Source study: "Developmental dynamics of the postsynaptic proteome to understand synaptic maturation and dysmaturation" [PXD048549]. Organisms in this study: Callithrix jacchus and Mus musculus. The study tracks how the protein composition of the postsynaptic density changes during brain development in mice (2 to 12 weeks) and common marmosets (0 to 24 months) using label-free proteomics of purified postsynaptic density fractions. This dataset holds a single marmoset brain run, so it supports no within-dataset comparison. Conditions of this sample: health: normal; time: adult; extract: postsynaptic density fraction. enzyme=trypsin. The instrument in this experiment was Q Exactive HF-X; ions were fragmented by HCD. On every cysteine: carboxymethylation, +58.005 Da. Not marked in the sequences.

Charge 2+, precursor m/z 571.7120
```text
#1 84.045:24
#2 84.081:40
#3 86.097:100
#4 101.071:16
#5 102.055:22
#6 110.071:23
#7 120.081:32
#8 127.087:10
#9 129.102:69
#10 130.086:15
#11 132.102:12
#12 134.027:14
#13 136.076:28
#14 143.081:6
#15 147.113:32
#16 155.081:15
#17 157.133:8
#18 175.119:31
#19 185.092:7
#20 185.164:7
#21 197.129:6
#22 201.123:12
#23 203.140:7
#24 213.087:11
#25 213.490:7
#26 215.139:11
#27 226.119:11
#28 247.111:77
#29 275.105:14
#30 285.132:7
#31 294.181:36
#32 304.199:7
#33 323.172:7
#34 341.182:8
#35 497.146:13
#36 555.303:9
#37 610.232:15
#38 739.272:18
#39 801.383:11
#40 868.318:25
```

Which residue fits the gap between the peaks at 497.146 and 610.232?
The two peaks differ by 113.086; this matches leucine or isoleucine (L/I), residue mass 113.084.

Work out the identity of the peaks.
175.119 -> y1+ +R, 497.146 -> y3+ +CC, 610.232 -> y4+ +L, 739.272 -> y5+ +E, 868.318 -> y6+ +E, 275.105 -> b2+ +CL, 134.027 -> a1+, 247.111 -> a2+, 84.045 -> imm E-H2O, 86.097 -> imm L/I, 102.055 -> imm E

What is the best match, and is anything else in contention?
CLEELCCR
Estimated confidence: 0.99

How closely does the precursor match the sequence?
+0.4 ppm, based on a calculated m/z of 571.7118.

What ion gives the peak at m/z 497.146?
The peak at m/z 497.146 is assigned to y3+, which represents the last 3 residues (CCR), charge 1+.